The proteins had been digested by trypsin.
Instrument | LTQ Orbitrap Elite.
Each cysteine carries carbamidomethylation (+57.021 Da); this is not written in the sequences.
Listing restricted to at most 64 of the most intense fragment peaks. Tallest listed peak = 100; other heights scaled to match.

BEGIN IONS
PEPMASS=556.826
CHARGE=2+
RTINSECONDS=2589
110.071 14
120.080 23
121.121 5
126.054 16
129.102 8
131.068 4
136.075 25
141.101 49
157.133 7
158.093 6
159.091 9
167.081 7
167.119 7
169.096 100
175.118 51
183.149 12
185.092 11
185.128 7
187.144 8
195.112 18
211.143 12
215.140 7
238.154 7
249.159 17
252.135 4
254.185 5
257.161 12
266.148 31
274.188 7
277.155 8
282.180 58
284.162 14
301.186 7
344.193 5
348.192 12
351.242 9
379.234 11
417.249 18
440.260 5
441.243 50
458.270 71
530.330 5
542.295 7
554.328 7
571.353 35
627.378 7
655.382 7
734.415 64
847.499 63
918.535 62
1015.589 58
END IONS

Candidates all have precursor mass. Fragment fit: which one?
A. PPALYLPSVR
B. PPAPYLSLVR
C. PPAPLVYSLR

Candidate A: PPALYLPSVR. Matched b and y fragment ions: 13 for A, 7 for B and 6 for C.

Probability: 0.99
Assigned peaks:
m/z 136.08: imm(Y)
m/z 141.10: int(PA-CO)
m/z 157.13: int(AL-CO)
m/z 158.09: y1-NH3
m/z 167.08: int(PS-H2O)
m/z 167.12: a2
m/z 169.10: int(PA)
m/z 175.12: y1
m/z 183.15: int(LP-CO)
m/z 185.09: int(PS)
m/z 185.13: int(AL)
m/z 195.11: b2
m/z 211.14: int(LP)
m/z 238.15: a3
m/z 249.16: int(LY-CO)
m/z 257.16: y2-NH3
m/z 266.15: b3
m/z 274.19: y2
m/z 277.16: int(LY)
m/z 282.18: int(PAL)
m/z 344.19: y3-NH3
m/z 348.19: int(ALY)
m/z 379.23: b4
m/z 440.26: y4-H2O
m/z 441.24: y4-NH3
m/z 458.27: y4
m/z 542.30: b5
m/z 554.33: y5-NH3
m/z 571.35: y5
m/z 655.38: b6
m/z 734.42: y6
m/z 847.50: y7
m/z 918.54: y8
m/z 1015.59: y9